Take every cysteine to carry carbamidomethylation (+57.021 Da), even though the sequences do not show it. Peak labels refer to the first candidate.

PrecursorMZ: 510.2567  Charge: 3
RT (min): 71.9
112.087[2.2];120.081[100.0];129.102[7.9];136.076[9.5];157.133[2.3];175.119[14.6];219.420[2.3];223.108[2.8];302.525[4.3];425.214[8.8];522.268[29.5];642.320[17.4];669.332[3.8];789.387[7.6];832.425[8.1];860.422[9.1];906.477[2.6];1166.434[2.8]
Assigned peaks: 175.119: y1, 425.214: y3, 522.268: y4, 669.332: y5, 642.320: b6, 789.387: b7, 860.422: b8, 157.133: a2, 832.425: a8, 112.087: Imm-R-NH3, 120.081: Imm-F, 136.076: Imm-Y
Hits:
* ALRADDFAFPSYR (confident, 99%)
PTMs: none; Monoisotopic mass: 1527.7470 Da; Mass error: +0.8 ppm; Explained intensity: 90%; Bonds covered: 6 of 12

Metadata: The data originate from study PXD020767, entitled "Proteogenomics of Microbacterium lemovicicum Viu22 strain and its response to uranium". Sample source (organism): Microbacterium sp. LEw-1055. Experimental condition: strain: Viu22. Cleavage enzyme: trypsin. Analysis was carried out on Q Exactive HF.